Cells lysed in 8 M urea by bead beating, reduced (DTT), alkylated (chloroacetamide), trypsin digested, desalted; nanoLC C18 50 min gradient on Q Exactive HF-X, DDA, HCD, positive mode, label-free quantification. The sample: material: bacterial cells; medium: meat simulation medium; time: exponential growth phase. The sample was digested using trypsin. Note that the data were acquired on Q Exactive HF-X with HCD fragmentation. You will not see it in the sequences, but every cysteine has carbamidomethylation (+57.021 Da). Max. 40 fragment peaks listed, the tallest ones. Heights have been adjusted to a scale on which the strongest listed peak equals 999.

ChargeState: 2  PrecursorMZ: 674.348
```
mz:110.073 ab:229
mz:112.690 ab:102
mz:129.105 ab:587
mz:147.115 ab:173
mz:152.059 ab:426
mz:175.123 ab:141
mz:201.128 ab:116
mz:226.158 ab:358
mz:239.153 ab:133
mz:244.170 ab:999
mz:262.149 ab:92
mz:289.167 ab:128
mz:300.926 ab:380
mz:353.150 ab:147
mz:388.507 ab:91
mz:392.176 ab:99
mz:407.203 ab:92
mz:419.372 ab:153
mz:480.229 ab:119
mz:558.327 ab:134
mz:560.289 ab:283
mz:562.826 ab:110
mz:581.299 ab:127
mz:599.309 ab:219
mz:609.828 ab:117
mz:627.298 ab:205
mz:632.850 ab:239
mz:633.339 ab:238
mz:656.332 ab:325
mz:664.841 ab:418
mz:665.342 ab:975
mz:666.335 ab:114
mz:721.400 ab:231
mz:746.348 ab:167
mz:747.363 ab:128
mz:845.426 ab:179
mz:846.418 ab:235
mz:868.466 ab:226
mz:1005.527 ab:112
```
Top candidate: EVNHFYGEKPK
Match probability: 99%
PTMs: none
Monoisotopic mass: 1346.6619 Da
Share of listed intensity explained: 52%
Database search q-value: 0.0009
Identified fragments:
```
mz:110.073 ab:229 (imm. H)
mz:112.690 ab:102 (unassigned)
mz:129.105 ab:587 (y1-H2O)
mz:147.115 ab:173 (y1)
mz:152.059 ab:426 (unassigned)
mz:175.123 ab:141 (unassigned)
mz:201.128 ab:116 (a2)
mz:226.158 ab:358 (y2-H2O)
mz:239.153 ab:133 (unassigned)
mz:244.170 ab:999 (y2)
mz:262.149 ab:92 (unassigned)
mz:289.167 ab:128 (unassigned)
mz:300.926 ab:380 (unassigned)
mz:353.150 ab:147 (unassigned)
mz:388.507 ab:91 (unassigned)
mz:392.176 ab:99 (unassigned)
mz:407.203 ab:92 (unassigned)
mz:419.372 ab:153 (unassigned)
mz:480.229 ab:119 (b4)
mz:558.327 ab:134 (y5)
mz:560.289 ab:283 (y9^2+)
mz:562.826 ab:110 (unassigned)
mz:581.299 ab:127 (unassigned)
mz:599.309 ab:219 (unassigned)
mz:609.828 ab:117 (y10^2+)
mz:627.298 ab:205 (b5)
mz:632.850 ab:239 (unassigned)
mz:633.339 ab:238 (unassigned)
mz:656.332 ab:325 (unassigned)
mz:664.841 ab:418 (unassigned)
mz:665.342 ab:975 (parent-H2O^2+)
mz:666.335 ab:114 (unassigned)
mz:721.400 ab:231 (y6)
mz:746.348 ab:167 (unassigned)
mz:747.363 ab:128 (unassigned)
mz:845.426 ab:179 (unassigned)
mz:846.418 ab:235 (unassigned)
mz:868.466 ab:226 (y7)
mz:1005.527 ab:112 (y8)
```